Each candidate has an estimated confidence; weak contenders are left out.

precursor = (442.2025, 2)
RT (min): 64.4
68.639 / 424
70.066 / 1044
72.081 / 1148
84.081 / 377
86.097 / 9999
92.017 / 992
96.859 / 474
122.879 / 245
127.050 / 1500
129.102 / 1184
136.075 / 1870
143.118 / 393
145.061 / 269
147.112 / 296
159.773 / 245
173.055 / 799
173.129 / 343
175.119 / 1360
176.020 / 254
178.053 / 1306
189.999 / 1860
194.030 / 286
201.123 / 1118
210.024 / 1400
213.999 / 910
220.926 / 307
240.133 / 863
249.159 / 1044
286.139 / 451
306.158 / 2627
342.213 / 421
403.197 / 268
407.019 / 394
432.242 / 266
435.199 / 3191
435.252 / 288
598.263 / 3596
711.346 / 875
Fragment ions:
* 86.097 = immonium L/I
* 136.075 = immonium Y
* 145.061 = a2+
* 173.055 = b2+
* 175.119 = y1+
* 286.139 = b3+
* 306.158 = y2+
* 435.199 = y3+
* 598.263 = y4+
* 711.346 = y5+
Potential peptides: {"GDLYEMR": "99%"}
Modifications: none
Formula: C37H58N10O13S
Calculated mass: 882.3906 Da
Mass error: -0.1 ppm
Cleavages seen: 5 of 6
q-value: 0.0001
Residues whose order the peaks leave open: G1-D2

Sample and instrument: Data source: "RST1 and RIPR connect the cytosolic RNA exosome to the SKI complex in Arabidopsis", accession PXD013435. The origin of the sample is Arabidopsis thaliana. Sample details: strain: Col-0; material: flower buds. Digestion: trypsin. Acquisition was done on Q Exactive.